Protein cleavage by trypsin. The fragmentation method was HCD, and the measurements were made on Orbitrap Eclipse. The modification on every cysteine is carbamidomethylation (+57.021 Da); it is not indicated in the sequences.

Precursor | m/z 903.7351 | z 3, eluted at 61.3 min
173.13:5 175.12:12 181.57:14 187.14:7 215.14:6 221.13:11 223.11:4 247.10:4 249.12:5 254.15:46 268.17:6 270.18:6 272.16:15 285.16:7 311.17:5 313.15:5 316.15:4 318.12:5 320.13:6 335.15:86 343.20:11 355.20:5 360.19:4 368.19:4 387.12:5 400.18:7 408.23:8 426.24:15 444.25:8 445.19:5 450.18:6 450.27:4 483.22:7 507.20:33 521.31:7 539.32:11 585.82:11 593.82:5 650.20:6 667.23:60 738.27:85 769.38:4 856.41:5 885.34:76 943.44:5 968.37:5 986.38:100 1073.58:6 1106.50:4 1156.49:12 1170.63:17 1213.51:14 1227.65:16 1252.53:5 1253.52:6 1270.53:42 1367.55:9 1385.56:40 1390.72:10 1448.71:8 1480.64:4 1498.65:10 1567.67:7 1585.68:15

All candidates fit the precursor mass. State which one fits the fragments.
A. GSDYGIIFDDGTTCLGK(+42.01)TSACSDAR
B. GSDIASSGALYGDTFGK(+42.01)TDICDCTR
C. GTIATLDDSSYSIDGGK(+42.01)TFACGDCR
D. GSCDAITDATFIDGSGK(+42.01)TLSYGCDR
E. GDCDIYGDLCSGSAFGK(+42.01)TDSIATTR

(C)
Tally of matched b and y ions: 1 for A, 2 for B, 17 for C, 5 for D and 1 for E.

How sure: very high
What each peak is: 175.12 -> y1 +R, 335.15 -> y2 +C, 450.18 -> y3 +D, 507.20 -> y4 +G, 667.23 -> y5 +C, 738.27 -> y6 +A, 885.34 -> y7 +F, 986.38 -> y8 +T, 1156.49 -> y9 +K(+42.01), 1213.51 -> y10 +G, 1270.53 -> y11 +G, 1385.56 -> y12 +D, 1498.65 -> y13 +I, 1585.68 -> y14 +S, 272.16 -> b3 +GTI, 343.20 -> b4 +A, 444.25 -> b5 +T, 318.12 -> y2-NH3, 650.20 -> y5-NH3, 968.37 -> y8-H2O, 1252.53 -> y11-H2O, 1367.55 -> y12-H2O, 1480.64 -> y13-H2O, 1567.67 -> y14-H2O, 254.15 -> b3-H2O, 426.24 -> b5-H2O, 539.32 -> b6-H2O, 769.38 -> b8-H2O, 856.41 -> b9-H2O, 943.44 -> b10-H2O, 1106.50 -> b11-H2O, 187.14 -> TI-CO internal, 215.14 -> TI internal, 221.13 -> TF-CO internal, 249.12 -> TF internal, 285.16 -> GGK(+42.01) internal, 316.15 -> SID internal, 400.18 -> DGGK(+42.01) internal, 445.19 -> TLDD internal, 1253.52 -> y11-H2O iso1